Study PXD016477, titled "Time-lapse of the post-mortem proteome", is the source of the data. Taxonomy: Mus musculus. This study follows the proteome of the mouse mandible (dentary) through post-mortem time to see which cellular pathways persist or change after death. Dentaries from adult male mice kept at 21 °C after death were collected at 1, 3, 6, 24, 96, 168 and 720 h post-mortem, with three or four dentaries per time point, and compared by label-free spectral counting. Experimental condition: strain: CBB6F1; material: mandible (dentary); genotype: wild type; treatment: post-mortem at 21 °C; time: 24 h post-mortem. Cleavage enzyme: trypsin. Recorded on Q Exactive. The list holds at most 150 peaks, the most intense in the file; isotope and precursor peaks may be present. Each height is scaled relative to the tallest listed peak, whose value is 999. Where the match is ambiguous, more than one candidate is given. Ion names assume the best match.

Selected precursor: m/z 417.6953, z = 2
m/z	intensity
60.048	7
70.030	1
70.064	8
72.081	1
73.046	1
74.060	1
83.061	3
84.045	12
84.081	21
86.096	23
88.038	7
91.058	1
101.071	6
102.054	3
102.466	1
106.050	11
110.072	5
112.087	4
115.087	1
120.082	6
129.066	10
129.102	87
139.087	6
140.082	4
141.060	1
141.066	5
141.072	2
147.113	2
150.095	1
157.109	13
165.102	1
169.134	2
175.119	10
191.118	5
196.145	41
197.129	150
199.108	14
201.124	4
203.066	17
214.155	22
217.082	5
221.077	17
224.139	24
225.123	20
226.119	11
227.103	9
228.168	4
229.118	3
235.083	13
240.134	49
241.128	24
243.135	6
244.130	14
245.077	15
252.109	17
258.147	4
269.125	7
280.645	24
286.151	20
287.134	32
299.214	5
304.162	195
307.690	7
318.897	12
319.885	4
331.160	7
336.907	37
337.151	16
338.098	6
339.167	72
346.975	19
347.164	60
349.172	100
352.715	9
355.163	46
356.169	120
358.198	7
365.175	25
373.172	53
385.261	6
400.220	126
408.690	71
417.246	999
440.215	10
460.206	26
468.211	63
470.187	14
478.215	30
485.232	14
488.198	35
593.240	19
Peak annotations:
106.050	y1 +S
221.077	y2 +D
349.172	y3 +K
478.215	y4 +E
593.240	y5 +D
365.175	b6(2+)
88.038	y1-H2O
203.066	y2-H2O
331.160	y3-H2O
460.206	y4-H2O
224.139	b2-H2O
225.123	b2-NH3
339.167	b3-H2O
468.211	b4-H2O
356.169	b6-H2O(2+)
101.071	a1
214.155	a2
408.690	precursor-H2O(2+)
355.163	int(DEK-H2O)
373.172	int(DEK)
488.198	int(DEKD)
84.045	imm. E-H2O
84.081	imm. K-NH3
86.096	imm. L/I
102.054	imm. E
Candidate: QLDEKDS (firm)
Theoretical neutral mass: 833.3767 Da; Matched intensity: 28%; Bonds covered: 5 of 6; From protein: Myosin-1 (Myh1, Q5SX40); Observed mass: 833.376 Da; Residues whose order the peaks leave open: Q1-L2